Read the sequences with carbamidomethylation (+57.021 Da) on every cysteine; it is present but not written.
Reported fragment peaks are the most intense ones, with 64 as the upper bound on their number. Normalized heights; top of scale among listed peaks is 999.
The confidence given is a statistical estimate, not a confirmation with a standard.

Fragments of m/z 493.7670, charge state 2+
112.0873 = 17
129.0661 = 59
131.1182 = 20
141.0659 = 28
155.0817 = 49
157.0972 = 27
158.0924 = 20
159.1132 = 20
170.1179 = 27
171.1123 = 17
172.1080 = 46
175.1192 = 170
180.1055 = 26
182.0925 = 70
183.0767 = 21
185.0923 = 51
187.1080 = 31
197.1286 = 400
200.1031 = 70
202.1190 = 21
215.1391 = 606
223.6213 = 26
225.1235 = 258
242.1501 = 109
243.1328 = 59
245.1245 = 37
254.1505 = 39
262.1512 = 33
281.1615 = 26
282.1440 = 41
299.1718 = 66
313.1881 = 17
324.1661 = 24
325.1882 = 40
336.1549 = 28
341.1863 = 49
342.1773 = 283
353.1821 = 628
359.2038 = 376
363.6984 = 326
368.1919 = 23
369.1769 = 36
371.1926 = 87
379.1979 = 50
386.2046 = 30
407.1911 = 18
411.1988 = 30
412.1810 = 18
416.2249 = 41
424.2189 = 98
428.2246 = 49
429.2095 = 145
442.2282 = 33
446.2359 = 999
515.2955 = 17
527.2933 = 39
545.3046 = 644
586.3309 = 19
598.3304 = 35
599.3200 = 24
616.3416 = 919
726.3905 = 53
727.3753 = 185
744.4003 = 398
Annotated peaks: {"175.1192": "y1 +R", "262.1512": "y2 +S", "359.2038": "y3 +P", "446.2359": "y4 +S", "223.6213": "y4^2", "545.3046": "y5 +V", "616.3416": "y6 +A", "744.4003": "y7 +Q", "243.1328": "b2 +EL", "371.1926": "b3 +Q", "442.2282": "b4 +A", "158.0924": "y1-17", "245.1245": "y2-17", "342.1773": "y3-17", "428.2246": "y4-18", "429.2095": "y4-17", "527.2933": "y5-18", "598.3304": "y6-18", "599.3200": "y6-17", "726.3905": "y7-18", "727.3753": "y7-17", "363.6984": "y7-18^2", "225.1235": "b2-18", "353.1821": "b3-18", "424.2189": "b4-18", "215.1391": "a2", "157.0972": "internal-SP-28", "159.1132": "internal-VS-28", "171.1123": "internal-AV", "172.1080": "internal-QA-28", "185.0923": "internal-SP", "187.1080": "internal-VS", "200.1031": "internal-QA", "242.1501": "internal-LQ", "299.1718": "internal-QAV", "313.1881": "internal-LQA", "386.2046": "internal-QAVS", "112.0873": "imm. R-17"}
Best candidate: ELQAVSPSR (99%)
Theoretical neutral mass: 985.5193 Da
Neutral mass: 985.519 Da
Residues the ladder does not order: E1-L2

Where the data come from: Conditions of this sample: run type: standard. MS2 fragmentation method: HCD. Sample: chemically synthesised peptides.